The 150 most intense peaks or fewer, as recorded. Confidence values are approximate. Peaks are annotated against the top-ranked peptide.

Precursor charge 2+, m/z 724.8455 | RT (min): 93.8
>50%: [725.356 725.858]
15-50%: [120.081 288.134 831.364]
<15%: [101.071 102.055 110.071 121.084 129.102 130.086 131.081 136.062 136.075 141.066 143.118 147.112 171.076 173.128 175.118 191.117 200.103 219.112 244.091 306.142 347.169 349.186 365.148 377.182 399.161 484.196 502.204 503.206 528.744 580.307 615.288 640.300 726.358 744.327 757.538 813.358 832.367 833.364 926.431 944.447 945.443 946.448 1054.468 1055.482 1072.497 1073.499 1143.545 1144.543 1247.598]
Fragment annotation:
imm. Q 101.071
imm. E 102.055
imm. H 110.071
imm. F 120.081
imm. F isotope 121.084
y1-H2O 129.102
y1-NH3 130.086
a2 131.081
b2-H2O 141.066
y1 147.112
internal-FA-CO 191.117
internal-AQ 200.103
internal-FA 219.112
b3-H2O 288.134
b3 306.142
internal-FAQ 347.169
a4 349.186
y3 365.148
b4 377.182
y4-H2O 484.196
y4 502.204
y4 isotope 503.206
y5 615.288
y6 744.327
y7-H2O 813.358
y7 831.364
y7 isotope 832.367
y7 2nd isotope 833.364
y8-H2O 926.431
y8 944.447
y8 isotope 945.443
y8 2nd isotope 946.448
y9-NH3 1055.482
y9 1072.497
y9 isotope 1073.499
y10 1143.545
y10 isotope 1144.543
Matches:
1) GTFAQLSELHCDK	99%
Precursor mass error: -0.1 ppm; Matched intensity: 52%; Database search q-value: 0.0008

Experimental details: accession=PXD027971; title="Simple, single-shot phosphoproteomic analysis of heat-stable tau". Species listed for the study: Macaca mulatta and Rattus norvegicus. Experimental condition: material: dorsolateral prefrontal cortex; time: 7 years of age; age group: young; extract: heat-stable fraction, total lysate (unenriched). The sample was digested using trypsin. Instrument: Q Exactive.